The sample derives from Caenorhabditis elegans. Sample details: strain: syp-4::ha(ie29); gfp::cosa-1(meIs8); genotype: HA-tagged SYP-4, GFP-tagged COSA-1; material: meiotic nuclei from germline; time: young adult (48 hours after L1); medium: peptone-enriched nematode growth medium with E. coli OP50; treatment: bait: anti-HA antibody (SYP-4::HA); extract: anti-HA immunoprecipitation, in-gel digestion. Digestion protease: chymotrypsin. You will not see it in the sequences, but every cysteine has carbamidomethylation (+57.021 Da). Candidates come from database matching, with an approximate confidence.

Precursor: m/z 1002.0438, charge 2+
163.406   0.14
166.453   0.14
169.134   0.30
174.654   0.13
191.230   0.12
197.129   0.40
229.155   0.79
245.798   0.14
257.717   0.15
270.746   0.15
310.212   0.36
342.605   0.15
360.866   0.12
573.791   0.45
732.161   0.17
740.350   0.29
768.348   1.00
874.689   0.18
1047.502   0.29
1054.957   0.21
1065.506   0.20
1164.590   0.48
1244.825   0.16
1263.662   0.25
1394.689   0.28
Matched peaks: 768.348 [b7], 229.155 [y2], 1164.590 [b11], 573.791 [b11-18^2], 197.129 [int. PV], 310.212 [int. IPV], 169.134 [int. PV-28], 1047.502 [b10-18], 740.350 [a7], 1394.689 [b13], 1263.662 [b12], 1065.506 [b10]
Assignment: HGQQM(ox)GIPVTVVMPVIAPL (90%)
Modified residues: oxidation on M5 | Chemical formula: C90H151N23O24S2 | Precursor error: -0.7 ppm | Share of listed intensity explained: 72% | Backbone bonds with an ion: 6 of 18 | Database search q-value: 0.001 | Protein's organism: Caenorhabditis elegans | Precursor neutral mass: 2002.073 Da | Residues the ladder does not order: H1-I7, P8-T10, P14-A17, P18-L19